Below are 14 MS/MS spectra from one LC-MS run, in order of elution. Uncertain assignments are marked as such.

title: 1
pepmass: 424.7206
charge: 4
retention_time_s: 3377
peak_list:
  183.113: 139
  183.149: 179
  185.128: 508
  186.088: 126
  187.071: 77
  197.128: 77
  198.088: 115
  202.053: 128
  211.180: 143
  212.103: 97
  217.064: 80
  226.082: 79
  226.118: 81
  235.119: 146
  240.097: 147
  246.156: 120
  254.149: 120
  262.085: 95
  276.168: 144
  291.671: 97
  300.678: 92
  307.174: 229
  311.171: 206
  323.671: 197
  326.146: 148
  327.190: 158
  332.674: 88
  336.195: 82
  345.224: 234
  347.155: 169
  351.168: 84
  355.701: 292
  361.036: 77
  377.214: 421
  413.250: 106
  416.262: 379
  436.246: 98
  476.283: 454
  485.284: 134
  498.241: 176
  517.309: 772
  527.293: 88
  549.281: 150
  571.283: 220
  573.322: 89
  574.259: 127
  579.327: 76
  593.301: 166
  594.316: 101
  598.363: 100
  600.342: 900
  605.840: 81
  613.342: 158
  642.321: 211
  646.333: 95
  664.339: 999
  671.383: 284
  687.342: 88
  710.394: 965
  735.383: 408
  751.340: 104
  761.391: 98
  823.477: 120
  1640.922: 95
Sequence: M[Oxidation]NQPSGNKLPHVTTR
Match probability: 99%
Formula: C70H118N24O23S | From protein: 3-methyl-2-oxobutanoate hydroxymethyltransferase (panB, Q8KCS2) | Taxon: Chlorobaculum tepidum | Observed mass: 1694.853 Da
Annotated peaks:
y2: 276.168
y3: 377.214
y4: 476.283
y5: 613.342
y5^2: 307.174
y6: 710.394
y6^2: 355.701
y7: 823.477
y12^3: 436.246
b2: 262.085
b2-64: 198.088
b3-64: 326.146
internal-GNKL: 413.250
Probable co-eluting peptide: LAM[Oxidation]TAAVR (2+), giving b2 185.128, y3 345.224, y4 416.262, y5 517.309, y7 735.383

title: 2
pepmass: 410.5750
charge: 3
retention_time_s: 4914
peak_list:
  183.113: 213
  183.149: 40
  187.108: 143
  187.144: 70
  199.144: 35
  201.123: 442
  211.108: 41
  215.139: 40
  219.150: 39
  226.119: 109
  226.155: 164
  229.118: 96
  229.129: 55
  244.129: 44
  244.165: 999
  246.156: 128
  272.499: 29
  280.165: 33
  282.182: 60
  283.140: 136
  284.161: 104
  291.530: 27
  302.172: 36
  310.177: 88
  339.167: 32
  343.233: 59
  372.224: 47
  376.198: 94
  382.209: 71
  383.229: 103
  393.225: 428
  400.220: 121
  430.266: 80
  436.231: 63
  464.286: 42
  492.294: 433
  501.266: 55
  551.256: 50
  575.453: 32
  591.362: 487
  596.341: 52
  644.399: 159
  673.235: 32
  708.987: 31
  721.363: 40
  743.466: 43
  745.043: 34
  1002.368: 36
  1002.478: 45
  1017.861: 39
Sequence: SVGDKVTISVPK
Match probability: 99%
Formula: C54H96N14O18 | From protein: Transcription elongation factor GreA (greA, Q8KCH5) | Taxon: Chlorobaculum tepidum | Observed mass: 1228.703 Da
Annotated peaks:
y2: 244.165
y3: 343.233
y4: 430.266
y6: 644.399
y7: 743.466
b2: 187.108
b3: 244.129
y2-18: 226.155
b3-18: 226.119
internal-SVP: 284.161
internal-TIS: 302.172
internal-VGDK: 400.220

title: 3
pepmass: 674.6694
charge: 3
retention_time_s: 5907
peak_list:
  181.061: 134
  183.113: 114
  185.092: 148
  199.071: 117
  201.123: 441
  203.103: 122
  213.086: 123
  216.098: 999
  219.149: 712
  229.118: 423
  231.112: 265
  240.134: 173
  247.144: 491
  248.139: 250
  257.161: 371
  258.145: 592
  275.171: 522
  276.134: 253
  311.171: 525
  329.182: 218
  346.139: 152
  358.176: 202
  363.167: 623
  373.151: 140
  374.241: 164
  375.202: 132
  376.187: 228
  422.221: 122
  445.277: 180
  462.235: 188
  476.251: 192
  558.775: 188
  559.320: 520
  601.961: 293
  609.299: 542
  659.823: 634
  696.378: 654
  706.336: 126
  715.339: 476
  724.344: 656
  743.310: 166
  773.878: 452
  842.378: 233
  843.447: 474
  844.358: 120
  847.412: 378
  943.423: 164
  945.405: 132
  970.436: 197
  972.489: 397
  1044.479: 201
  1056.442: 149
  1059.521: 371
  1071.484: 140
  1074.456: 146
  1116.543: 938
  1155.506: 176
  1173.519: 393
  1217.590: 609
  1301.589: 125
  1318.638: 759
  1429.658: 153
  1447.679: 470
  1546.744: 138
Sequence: ISQFVETTGSEFHNAVQK
Match probability: 99%
Formula: C89H136N24O30 | From protein: Carboxyl-terminal protease (ctpA-1, Q8KD83) | Taxon: Chlorobaculum tepidum | Observed mass: 2020.986 Da
Annotated peaks:
y2: 275.171
y3: 374.241
y4: 445.277
y5: 559.320
y6: 696.378
y7: 843.447
y8: 972.489
y9: 1059.521
y10: 1116.543
y10^2: 558.775
y11: 1217.590
y11^2: 609.299
y12: 1318.638
y12^2: 659.823
y13: 1447.679
y13^2: 724.344
y14: 1546.744
y14^2: 773.878
y15^2: 847.412
b2: 201.123
b3: 329.182
b4: 476.251
y2-18: 257.161
y2-17: 258.145
y13-18: 1429.658
y13-18^2: 715.339
b2-18: 183.113
b3-18: 311.171
internal-TT-18: 185.092
internal-TT: 203.103
internal-SQ: 216.098
internal-FV-28: 219.149
internal-VE: 229.118
internal-FV: 247.144
internal-QF-28: 248.139
internal-QF: 276.134
internal-FVE-18: 358.176
internal-SQF: 363.167
internal-QFV: 375.202
internal-FVE: 376.187
internal-SQFV: 462.235

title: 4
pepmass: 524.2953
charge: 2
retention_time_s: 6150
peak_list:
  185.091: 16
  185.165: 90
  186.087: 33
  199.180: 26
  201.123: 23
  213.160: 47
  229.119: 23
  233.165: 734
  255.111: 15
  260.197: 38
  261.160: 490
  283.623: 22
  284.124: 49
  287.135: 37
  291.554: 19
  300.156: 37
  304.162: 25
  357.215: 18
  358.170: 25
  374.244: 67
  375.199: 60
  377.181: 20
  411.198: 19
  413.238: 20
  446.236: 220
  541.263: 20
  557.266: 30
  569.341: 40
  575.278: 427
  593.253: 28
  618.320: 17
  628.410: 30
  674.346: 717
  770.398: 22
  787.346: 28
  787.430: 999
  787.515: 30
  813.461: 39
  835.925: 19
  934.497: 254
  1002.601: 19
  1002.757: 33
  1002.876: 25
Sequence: IFIVEAAER
Match probability: 99%
Formula: C48H78N12O14 | From protein: NADH:ubiquinone reductase (non-electrogenic) (ndh, Q8KFF8) | Taxon: Chlorobaculum tepidum | Observed mass: 1046.576 Da
Annotated peaks:
y2: 304.162
y3: 375.199
y4: 446.236
y5: 575.278
y6: 674.346
y7: 787.430
y8: 934.497
b2: 261.160
b3: 374.244
y2-17: 287.135
y3-17: 358.170
y5-18: 557.266
y7-17: 770.398
a2: 233.165
internal-IV-28: 185.165
internal-VE-28: 201.123
internal-IV: 213.160
internal-VE: 229.119
internal-VEA: 300.156
internal-IVEA: 413.238

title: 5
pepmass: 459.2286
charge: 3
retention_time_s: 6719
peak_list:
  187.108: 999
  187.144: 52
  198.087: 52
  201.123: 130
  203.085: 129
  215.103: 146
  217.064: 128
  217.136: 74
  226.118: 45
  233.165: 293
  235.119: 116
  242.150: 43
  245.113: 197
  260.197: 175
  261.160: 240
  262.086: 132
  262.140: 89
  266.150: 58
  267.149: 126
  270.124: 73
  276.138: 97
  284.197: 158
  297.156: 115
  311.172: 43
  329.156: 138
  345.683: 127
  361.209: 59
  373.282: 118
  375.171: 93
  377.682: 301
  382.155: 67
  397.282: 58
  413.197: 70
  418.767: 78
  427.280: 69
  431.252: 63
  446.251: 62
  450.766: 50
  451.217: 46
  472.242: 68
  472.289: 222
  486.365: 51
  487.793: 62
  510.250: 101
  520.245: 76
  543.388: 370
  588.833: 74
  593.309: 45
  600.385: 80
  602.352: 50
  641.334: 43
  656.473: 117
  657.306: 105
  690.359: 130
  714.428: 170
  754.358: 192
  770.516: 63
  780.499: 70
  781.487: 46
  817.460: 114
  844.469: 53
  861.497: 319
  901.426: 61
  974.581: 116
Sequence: DVIFFPHM[Oxidation]KPE
Match probability: 99%
Formula: C65H94N14O17S | From protein: Lysine--tRNA ligase (lysS, Q8KCM7) | Taxon: Chlorobaculum tepidum | Observed mass: 1374.664 Da
Annotated peaks:
y2: 245.113
y3^2: 187.108
y4: 520.245
y5: 657.306
y5^2: 329.156
y6: 754.358
y6^2: 377.682
y7: 901.426
y7^2: 451.217
b2: 215.103
y5-64: 593.309
y5-64^2: 297.156
y6-64: 690.359
y6-64^2: 345.683
internal-PHM[Oxidation]: 382.155
internal-HM[Oxidation]K: 413.197
internal-PHM[Oxidation]K: 510.250
Probable co-eluting peptide: M[Oxidation]NIGILLK (2+), giving y2 260.197, b2 262.086, y3 373.282, b3 375.171, y4 486.365, y5 543.388, y6 656.473, y7 770.516

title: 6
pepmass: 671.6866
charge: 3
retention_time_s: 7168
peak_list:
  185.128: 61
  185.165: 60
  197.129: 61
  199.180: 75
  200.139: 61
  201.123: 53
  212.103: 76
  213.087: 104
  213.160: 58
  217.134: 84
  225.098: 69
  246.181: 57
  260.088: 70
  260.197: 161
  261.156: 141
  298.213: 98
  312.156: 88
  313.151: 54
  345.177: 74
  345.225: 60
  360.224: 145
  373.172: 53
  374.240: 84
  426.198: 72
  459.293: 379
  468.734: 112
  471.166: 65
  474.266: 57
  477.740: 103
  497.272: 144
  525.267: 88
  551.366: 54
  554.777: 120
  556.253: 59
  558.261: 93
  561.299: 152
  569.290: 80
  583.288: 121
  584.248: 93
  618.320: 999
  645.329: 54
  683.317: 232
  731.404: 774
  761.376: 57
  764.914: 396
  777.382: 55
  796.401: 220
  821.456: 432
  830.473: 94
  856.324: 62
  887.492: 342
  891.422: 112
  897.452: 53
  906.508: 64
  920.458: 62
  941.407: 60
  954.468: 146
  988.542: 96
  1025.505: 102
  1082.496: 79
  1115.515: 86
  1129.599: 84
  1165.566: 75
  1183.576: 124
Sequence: M[Oxidation]EGHIVITGATGVIGSEVAR
Match probability: 99%
Formula: C85H145N25O29S | From protein: TIGR01777 family protein (CT0131, Q8KG37) | Taxon: Chlorobaculum tepidum | Observed mass: 2012.038 Da
Annotated peaks:
y3: 345.225
y4: 474.266
y5: 561.299
y6: 618.320
y7: 731.404
y8: 830.473
y9: 887.492
y10: 988.542
b4: 471.166
b5: 584.248
b6: 683.317
b7: 796.401
b8: 897.452
b9: 954.468
b9^2: 477.740
b10: 1025.505
b12: 1183.576
b2-64: 213.087
b9-18^2: 468.734
b11-18^2: 554.777
b12-18: 1165.566
b12-18^2: 583.288
a5: 556.253
internal-IV-28: 185.165
internal-IV: 213.160
internal-GSEV: 373.172

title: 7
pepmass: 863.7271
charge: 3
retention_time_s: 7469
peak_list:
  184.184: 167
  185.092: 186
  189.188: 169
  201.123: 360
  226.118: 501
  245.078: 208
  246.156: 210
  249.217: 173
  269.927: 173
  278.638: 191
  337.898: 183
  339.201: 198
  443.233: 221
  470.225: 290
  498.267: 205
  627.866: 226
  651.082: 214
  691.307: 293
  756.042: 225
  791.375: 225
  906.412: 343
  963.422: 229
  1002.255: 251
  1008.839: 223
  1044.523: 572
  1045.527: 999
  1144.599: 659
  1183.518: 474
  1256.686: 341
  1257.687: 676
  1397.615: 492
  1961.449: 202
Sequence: WRDGYIDGYGVDPQLVEGM[Oxidation]AGM[Oxidation]K
Match probability: 60%
Observed mass: 2588.159 Da
Annotated peaks:
b7: 906.412
b10: 1183.518
b12: 1397.615
y7-64: 691.307

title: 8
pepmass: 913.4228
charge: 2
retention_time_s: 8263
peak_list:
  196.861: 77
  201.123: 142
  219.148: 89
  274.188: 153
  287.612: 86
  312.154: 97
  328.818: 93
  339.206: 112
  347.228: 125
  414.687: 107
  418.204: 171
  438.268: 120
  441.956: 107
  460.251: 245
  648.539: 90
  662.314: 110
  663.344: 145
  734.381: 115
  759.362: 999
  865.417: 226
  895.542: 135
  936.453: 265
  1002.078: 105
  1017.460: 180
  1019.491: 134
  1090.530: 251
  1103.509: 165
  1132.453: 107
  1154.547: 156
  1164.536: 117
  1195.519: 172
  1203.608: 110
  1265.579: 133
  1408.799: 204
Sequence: SLENDLAM[Oxidation]AMASSSGGIR
Match probability: 90%
Formula: C72H124N22O29S2 | From protein: DNA translocase FtsK (ftsK, Q8KBK0) | Taxon: Chlorobaculum tepidum | Observed mass: 1824.831 Da
Annotated peaks:
y7: 663.344
y8: 734.381
y9: 865.417
y10: 936.453
y12: 1154.547
b2: 201.123
y11-64: 1019.491
y12-64: 1090.530
b3-18: 312.154
Probable co-eluting peptide: EGLSEVHPADFM[Oxidation]LVGTYDPSDGEVR (3+), giving y2 274.188, y4 460.251, y6 662.314, y7 759.362, y11 1195.519

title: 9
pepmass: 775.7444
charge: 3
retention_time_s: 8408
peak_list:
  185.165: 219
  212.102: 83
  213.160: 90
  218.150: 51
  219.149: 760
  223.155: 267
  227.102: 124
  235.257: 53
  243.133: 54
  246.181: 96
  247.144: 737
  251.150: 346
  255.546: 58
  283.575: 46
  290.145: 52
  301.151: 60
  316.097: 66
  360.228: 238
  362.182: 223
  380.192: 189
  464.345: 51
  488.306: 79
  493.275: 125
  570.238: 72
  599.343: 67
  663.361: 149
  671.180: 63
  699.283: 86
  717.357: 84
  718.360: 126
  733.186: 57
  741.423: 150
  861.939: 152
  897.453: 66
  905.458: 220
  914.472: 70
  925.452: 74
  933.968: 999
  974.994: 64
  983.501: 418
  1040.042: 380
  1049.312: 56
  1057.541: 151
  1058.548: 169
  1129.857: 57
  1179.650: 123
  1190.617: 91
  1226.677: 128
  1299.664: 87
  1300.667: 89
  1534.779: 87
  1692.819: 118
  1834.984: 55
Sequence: FVLVGSGNPEEGELRPQLLDR
Match probability: 90%
Formula: C102H165N29O33 | From protein: Magnesium-chelatase 38 kDa subunit (bchI, Q93SW1) | Taxon: Chlorobaculum tepidum | Observed mass: 2324.211 Da
Annotated peaks:
y2: 290.145
y6: 741.423
y11^2: 663.361
y15^2: 861.939
y17^2: 933.968
y18^2: 983.501
y19^2: 1040.042
b2: 247.144
b3: 360.228
b17^2: 905.458
y10-17: 1179.650
y13-17: 1534.779
y17-17^2: 925.452
y18-17^2: 974.994
a2: 219.149
internal-VL-28: 185.165
internal-NP: 212.102
internal-VL: 213.160
internal-PE: 227.102
internal-EL: 243.133
internal-VGSG: 301.151
Probable co-eluting peptide: HLELPELDDELVK (2+), giving y2 246.181, b2 251.150, b3 380.192, y4 488.306, b4 493.275, y6 718.360, y9 1057.541, y11 1299.664

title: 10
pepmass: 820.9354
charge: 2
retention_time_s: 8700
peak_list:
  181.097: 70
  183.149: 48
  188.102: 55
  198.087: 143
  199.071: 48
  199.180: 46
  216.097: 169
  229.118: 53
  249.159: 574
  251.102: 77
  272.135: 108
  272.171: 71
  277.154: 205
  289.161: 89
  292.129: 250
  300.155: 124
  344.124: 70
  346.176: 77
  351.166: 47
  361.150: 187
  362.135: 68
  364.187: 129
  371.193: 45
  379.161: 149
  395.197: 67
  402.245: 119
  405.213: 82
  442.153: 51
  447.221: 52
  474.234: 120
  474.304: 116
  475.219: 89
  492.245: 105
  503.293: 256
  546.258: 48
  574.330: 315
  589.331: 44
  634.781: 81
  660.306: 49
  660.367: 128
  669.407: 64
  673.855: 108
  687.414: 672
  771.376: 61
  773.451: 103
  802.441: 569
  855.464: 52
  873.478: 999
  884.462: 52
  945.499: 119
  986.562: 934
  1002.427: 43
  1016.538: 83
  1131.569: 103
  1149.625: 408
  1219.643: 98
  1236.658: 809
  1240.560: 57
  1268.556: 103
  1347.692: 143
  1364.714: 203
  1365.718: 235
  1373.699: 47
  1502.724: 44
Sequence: LYQSYLADLATLNR
Match probability: 99%
Formula: C74H117N19O23 | From protein: Carboxyl-terminal protease (prc, Q8KDJ6) | Taxon: Chlorobaculum tepidum | Observed mass: 1639.856 Da
Annotated peaks:
y2: 289.161
y3: 402.245
y4: 503.293
y5: 574.330
y6: 687.414
y7: 802.441
y8: 873.478
y9: 986.562
y10: 1149.625
y11: 1236.658
y12: 1364.714
b2: 277.154
b3: 405.213
b4: 492.245
y2-17: 272.135
y6-18: 669.407
y8-18: 855.464
y12-17: 1347.692
y12-18^2: 673.855
b4-18: 474.234
b4-17: 475.219
a2: 249.159
internal-QS-28: 188.102
internal-QS-18: 198.087
internal-QS: 216.097
internal-DL: 229.118
internal-SY: 251.102
internal-YQ: 292.129
internal-LAD: 300.155
internal-SYL-18: 346.176
internal-YQS-18: 361.150
internal-SYL: 364.187
internal-ADLA: 371.193
internal-YQS: 379.161
y12 isotope: 1365.718

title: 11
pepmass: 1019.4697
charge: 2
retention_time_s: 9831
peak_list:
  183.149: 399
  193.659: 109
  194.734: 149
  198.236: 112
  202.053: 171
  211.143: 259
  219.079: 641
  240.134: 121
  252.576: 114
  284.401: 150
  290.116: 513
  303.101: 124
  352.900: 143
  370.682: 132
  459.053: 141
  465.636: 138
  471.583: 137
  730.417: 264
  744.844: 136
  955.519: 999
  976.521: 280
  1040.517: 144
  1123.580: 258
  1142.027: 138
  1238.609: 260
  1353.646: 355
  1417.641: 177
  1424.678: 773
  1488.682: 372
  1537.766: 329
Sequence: AM[Oxidation]AFLADDFYM[Oxidation]GLSQAVR
Match probability: 90%
Formula: C90H136N22O28S2 | From protein: Bacteriochlorophyllide d C-20 methyltransferase (bchU, Q8KGE0) | Taxon: Chlorobaculum tepidum | Observed mass: 2036.925 Da
Annotated peaks:
y7: 730.417
y9: 1040.517
y12: 1417.641
y13: 1488.682
y13^2: 744.844
b2: 219.079
b3: 290.116
y9-64: 976.521
y10-64: 1123.580
y11-64: 1238.609
y12-64: 1353.646
y13-64: 1424.678
y14-64: 1537.766

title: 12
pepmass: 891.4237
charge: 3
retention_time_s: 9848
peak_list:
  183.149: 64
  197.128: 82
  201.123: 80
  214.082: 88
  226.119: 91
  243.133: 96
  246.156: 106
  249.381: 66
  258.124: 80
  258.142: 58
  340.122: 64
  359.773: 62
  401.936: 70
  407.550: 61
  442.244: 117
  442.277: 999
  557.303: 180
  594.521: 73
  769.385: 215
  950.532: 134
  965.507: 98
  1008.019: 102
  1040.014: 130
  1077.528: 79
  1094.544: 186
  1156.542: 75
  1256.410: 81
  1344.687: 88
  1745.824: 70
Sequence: GSGSSFAPFSPLEHLEM[Oxidation]LPDDPVAR
Match probability: 60%
Observed mass: 2671.249 Da
Annotated peaks:
y2: 246.156
y4: 442.277
y5: 557.303
y7: 769.385
y18^2: 1040.014
y9-64: 965.507
y10-64: 1094.544
y12-64: 1344.687
y18-64^2: 1008.019
internal-PV: 197.128
internal-LE: 243.133

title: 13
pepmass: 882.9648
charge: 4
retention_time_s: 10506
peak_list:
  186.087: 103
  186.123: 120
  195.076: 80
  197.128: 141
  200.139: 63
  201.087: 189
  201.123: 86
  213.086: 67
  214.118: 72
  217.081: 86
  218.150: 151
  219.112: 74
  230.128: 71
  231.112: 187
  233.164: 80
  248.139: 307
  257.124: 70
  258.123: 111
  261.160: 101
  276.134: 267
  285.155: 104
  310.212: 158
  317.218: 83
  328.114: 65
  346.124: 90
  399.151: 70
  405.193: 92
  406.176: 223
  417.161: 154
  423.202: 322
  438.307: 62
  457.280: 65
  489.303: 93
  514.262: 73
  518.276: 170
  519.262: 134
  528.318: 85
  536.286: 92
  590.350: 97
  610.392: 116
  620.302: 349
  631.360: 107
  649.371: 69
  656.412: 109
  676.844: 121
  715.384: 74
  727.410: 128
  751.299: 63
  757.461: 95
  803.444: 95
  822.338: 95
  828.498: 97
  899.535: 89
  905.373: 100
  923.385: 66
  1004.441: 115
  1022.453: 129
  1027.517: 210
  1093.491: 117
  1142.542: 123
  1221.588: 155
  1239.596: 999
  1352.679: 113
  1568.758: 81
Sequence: QFFLITAKPVLFAANVAETDLPDGNEHTATVAK
Match probability: 90%
Formula: C161H250N40O49 | From protein: Ribosome-binding ATPase YchF (ychF, Q8KFN7) | Taxon: Chlorobaculum tepidum | Observed mass: 3527.830 Da
Annotated peaks:
y2: 218.150
y3: 317.218
y5: 489.303
y6: 590.350
y7: 727.410
y10: 1027.517
y10^2: 514.262
y11: 1142.542
y12: 1239.596
y12^2: 620.302
y13: 1352.679
y13^2: 676.844
y15: 1568.758
b2: 276.134
b3: 423.202
b4: 536.286
b5: 649.371
y2-18: 200.139
y2-17: 201.123
y12-18: 1221.588
b2-18: 258.123
b3-18: 405.193
b3-17: 406.176
b4-18: 518.276
b4-17: 519.262
b5-18: 631.360
b7-18: 803.444
a2: 248.139
internal-AN: 186.087
internal-NV-28: 186.123
internal-PV: 197.128
internal-AE: 201.087
internal-PD: 213.086
internal-NV: 214.118
internal-TD: 217.081
internal-FA: 219.112
internal-FL-28: 233.164
internal-AAN: 257.124
internal-FL: 261.160
internal-ANV: 285.155
internal-PVL: 310.212
internal-ETD-18: 328.114
internal-ETD: 346.124
internal-AETD: 417.161
internal-KPVL: 438.307
internal-PVLF: 457.280
internal-PVLFA: 528.318

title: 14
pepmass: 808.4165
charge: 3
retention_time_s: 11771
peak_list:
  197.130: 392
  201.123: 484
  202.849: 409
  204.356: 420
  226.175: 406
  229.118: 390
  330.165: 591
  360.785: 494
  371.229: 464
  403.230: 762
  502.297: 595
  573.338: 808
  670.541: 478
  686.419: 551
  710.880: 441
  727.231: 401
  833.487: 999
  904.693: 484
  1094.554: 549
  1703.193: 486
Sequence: DITLEQLEAEYDAVFIAVGAQK
Match probability: 90%
Formula: C109H171N25O37 | Observed mass: 2422.228 Da
Annotated peaks:
y4: 403.230
y5: 502.297
y6: 573.338
y7: 686.419
y8: 833.487
b2: 229.118
b3: 330.165
a2: 201.123

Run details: The sample under study is from Chlorobaculum tepidum TLS. Sample details: material: whole cell lysate; time: 20 hours post incubation. The enzyme used for digestion was trypsin. For these spectra the fragmentation method was HCD.